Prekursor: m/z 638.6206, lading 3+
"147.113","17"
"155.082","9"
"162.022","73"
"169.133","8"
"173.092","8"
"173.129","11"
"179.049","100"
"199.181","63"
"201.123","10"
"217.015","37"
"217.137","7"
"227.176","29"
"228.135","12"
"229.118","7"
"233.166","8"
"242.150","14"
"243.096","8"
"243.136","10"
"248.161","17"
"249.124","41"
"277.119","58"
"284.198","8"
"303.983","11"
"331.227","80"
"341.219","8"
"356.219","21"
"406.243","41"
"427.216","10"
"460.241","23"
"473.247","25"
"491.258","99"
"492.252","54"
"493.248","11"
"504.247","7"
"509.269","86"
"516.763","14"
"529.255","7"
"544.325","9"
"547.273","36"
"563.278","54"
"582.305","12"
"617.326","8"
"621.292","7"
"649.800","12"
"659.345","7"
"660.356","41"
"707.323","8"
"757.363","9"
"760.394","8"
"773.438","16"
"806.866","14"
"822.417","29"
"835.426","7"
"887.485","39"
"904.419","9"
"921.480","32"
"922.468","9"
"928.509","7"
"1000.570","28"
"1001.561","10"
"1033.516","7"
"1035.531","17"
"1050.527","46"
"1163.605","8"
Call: ATEGAADSFQDHFWGFK
Est. probability: 0.90
Could also be: n/a
Elemental formula: C88H116N22O27
Precursor error: +1.0 ppm
Bond coverage: 5 of 16
Neutral mass: 1912.840 Da
Marked peaks:
y1: 147.113
b2-H2O: 155.082
b2: 173.092
y10^2: 649.800
y11^2: 707.323
y14^2: 806.866

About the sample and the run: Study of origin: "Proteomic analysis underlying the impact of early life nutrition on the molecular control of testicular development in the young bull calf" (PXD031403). Species sampled: Bos taurus. Conditions of this sample: material: testes parenchyma. Protease used: trypsin. Run on Q Exactive, fragmented with HCD.